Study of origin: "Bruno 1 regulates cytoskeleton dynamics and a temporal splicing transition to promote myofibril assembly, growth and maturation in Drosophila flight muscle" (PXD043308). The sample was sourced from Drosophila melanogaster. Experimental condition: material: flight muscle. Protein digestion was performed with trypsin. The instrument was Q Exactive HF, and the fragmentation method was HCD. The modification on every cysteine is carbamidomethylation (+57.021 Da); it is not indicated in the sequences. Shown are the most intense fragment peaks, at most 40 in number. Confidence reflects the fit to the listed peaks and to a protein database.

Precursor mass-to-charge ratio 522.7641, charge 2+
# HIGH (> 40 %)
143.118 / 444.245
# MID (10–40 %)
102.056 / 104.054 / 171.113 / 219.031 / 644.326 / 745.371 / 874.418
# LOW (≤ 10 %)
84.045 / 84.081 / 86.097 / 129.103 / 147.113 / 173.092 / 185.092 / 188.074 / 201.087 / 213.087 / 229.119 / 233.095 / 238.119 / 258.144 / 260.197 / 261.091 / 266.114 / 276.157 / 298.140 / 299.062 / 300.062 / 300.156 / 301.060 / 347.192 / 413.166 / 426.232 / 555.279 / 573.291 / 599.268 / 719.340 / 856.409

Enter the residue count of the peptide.
Residue count: 10.

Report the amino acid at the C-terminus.
Lysine [K].

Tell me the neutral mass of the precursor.
The m/z less the proton mass (1.00728), all multiplied by 2, is 1043.514 Da.

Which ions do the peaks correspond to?
84.045 = immonium E-H2O, 84.081 = immonium K-NH3, 102.056 = immonium E, 129.103 = y1-H2O, 143.118 = a2, 147.113 = y1, 171.113 = b2, 173.092 = internal TA, 201.087 = internal AE, 229.119 = internal VE, 258.144 = y2-H2O, 276.157 = y2, 298.140 = internal AEP, 300.156 = b3, 347.192 = y3, 426.232 = y4-H2O, 444.245 = y4, 555.279 = y5-H2O, 573.291 = y5, 644.326 = y6, 745.371 = y7, 856.409 = y8-H2O, 874.418 = y8

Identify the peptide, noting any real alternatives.
1. AVETAEPAEK [0.99]

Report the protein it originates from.
RH04334p (Vajk2, Q8SZM2), residues 27 to 36.

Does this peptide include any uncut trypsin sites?
No site was missed.

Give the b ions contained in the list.
b2 and b3.

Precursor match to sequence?
The deviation from the calculated m/z of 522.7640 is +0.1 ppm.